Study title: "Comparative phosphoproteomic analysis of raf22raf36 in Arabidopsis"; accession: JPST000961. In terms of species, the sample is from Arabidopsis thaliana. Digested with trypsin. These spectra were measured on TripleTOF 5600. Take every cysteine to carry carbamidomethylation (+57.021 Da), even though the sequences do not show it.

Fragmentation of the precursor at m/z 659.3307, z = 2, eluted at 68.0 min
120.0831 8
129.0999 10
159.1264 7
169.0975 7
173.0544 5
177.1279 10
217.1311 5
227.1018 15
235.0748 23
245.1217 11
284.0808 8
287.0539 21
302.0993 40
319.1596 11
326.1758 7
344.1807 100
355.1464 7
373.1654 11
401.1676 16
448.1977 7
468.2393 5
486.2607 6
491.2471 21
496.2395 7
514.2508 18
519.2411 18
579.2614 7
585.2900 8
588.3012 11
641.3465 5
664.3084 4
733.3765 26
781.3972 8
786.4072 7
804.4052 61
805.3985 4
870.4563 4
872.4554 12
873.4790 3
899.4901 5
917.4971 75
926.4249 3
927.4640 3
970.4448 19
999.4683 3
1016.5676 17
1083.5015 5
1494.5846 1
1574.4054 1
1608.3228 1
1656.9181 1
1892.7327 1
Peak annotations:
* 319.1596 = y3 +GDK
* 448.1977 = y4 +E
* 519.2411 = y5 +A
* 733.3765 = y7 +TI
* 804.4052 = y8 +A
* 917.4971 = y9 +I
* 1016.5676 = y10 +V
* 173.0544 = b2 +N[Deamidated]G
* 302.0993 = b3 +E
* 401.1676 = b4 +V
* 514.2508 = b5 +I
* 585.2900 = b6 +A
* 870.4563 = b9 +TIA
* 786.4072 = y8-H2O
* 899.4901 = y9-H2O
* 496.2395 = b5-H2O
* 781.3972 = b8-H2O
Proposed peptide: N[Deamidated]GEVIATIAEGDK [99%]
Modifications: deamidation on N1
Molecular formula: C55H92N14O23
Monoisotopic mass: 1316.6460 Da
Intensity explained: 48%
Bonds covered: 8 of 12
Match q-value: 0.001